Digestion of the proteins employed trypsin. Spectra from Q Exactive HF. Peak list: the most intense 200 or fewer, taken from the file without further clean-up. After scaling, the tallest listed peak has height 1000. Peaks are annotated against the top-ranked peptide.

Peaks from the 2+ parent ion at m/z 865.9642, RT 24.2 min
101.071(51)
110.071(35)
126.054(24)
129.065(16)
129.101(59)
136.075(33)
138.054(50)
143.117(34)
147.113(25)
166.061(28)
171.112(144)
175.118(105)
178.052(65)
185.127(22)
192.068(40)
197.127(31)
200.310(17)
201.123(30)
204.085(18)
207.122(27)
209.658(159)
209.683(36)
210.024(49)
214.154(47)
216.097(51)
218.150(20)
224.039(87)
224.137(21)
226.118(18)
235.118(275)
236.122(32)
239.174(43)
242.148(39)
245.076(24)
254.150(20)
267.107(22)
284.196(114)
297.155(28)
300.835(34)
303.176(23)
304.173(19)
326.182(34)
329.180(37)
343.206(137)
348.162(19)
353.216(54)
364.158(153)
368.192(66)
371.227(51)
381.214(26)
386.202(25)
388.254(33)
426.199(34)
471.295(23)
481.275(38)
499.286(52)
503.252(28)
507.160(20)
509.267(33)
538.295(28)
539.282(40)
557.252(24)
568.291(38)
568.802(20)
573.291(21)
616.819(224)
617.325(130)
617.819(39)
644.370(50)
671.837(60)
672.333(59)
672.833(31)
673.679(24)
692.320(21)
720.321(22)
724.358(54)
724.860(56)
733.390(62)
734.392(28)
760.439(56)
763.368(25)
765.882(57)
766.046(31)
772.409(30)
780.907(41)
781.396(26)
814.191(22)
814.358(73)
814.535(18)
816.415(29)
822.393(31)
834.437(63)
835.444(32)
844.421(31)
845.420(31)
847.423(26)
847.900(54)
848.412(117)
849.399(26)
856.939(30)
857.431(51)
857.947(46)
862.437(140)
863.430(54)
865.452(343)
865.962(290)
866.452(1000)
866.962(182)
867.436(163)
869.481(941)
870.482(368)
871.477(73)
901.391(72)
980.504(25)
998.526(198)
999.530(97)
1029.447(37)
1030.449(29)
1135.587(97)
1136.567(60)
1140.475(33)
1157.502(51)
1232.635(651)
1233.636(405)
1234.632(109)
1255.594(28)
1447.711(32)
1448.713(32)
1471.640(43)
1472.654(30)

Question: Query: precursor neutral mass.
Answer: Take the m/z, subtract 1.00728, multiply what remains by 2, and you get 1729.914 Da.

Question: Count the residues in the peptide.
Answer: Peptide length = 17 residues.

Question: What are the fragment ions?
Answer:
101.07 → imm(Q)
110.07 → imm(H)
129.07 → internal GA
143.12 → a2
171.11 → b2
175.12 → y1
185.13 → internal AL
197.13 → internal VP
201.12 → internal LS
207.12 → internal PH-CO
216.10 → internal SQ
226.12 → internal QP
235.12 → internal PH
236.12 → internal PH M+1
267.11 → internal HE
284.20 → b3
326.18 → y3-NH3
329.18 → internal LSQ
343.21 → y3
353.22 → b4-H2O
364.16 → internal PHE
371.23 → b4
481.28 → b5-H2O
499.29 → b5
568.29 → y11++
616.82 → y12++
617.33 → y12++ M+1
644.37 → y6
671.84 → y13-H2O++
672.33 → y13-H2O++ M+1
672.83 → y13-H2O++ M+2
724.36 → y14++
724.86 → y14++ M+1
733.39 → b7
734.39 → b7 M+1
780.91 → y15++
816.42 → y16++
834.44 → a8
835.44 → a8 M+1
844.42 → b8-H2O
845.42 → b8-H2O M+1
862.44 → b8
865.96 → prec++
869.48 → y9
870.48 → y9 M+1
980.50 → y10-H2O
998.53 → y10
999.53 → y10 M+1
1135.59 → y11
1232.64 → y12
1233.64 → y12 M+1
1234.63 → y12 M+2
1447.71 → y14
1448.71 → y14 M+1

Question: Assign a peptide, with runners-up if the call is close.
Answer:
#1 VALSQPHEPGATTVPAR | 99%

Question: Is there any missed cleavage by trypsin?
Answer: None were missed.

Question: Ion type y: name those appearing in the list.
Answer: y1, y3, y6, y9, y10, y11, y12, y14, y15 and y16.